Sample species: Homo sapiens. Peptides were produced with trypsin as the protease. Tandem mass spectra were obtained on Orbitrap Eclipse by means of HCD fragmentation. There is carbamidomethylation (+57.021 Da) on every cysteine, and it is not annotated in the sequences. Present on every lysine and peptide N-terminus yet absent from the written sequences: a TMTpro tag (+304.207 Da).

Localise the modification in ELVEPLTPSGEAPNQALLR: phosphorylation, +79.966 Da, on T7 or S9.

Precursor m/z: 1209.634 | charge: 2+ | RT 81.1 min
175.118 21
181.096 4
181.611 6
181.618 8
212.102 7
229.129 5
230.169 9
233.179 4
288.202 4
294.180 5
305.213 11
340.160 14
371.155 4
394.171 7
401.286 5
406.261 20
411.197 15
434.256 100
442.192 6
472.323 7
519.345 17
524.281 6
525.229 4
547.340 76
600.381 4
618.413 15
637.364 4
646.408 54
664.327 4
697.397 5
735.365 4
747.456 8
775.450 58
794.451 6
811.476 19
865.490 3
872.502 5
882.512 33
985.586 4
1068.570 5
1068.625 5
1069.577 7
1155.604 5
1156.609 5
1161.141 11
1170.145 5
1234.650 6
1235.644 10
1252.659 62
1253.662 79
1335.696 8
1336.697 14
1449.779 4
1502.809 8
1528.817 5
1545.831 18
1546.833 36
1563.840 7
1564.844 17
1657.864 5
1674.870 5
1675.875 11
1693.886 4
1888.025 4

Site: T7. Peptide: ELVEPLT[Phospho]PSGEAPNQALLR. Checked against y11 at 1155.604 and y12 at 1252.659: T7 fits, no fit for S9.

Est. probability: 0.99
What each peak is:
- y1, 175.118
- internal PN, 212.102
- y2, 288.202
- intact tag, 305.213
- internal PNQ, 340.160
- internal PSGE, 371.155
- y3, 401.286
- a1, 406.261
- internal APNQ, 411.197
- b1, 434.256
- internal PSGEA, 442.192
- y4, 472.323
- a2, 519.345
- internal PNQAL, 524.281
- b2, 547.340
- y5, 600.381
- a3, 618.413
- internal PNQALL, 637.364
- b3, 646.408
- y6-NH3, 697.397
- a4, 747.456
- b4, 775.450
- y7-NH3, 794.451
- y7, 811.476
- y8-NH3, 865.490
- b5, 872.502
- y8, 882.512
- b6, 985.586
- y10, 1068.570
- b7-H3PO4, 1068.625
- y10 iso1, 1069.577
- y11, 1155.604
- y11 iso1, 1156.609
- y12-H2O, 1234.650
- y12-NH3, 1235.644
- y12, 1252.659
- y12 iso1, 1253.662
- y13-H3PO4, 1335.696
- y15-H3PO4, 1545.831
- y16-H3PO4, 1674.870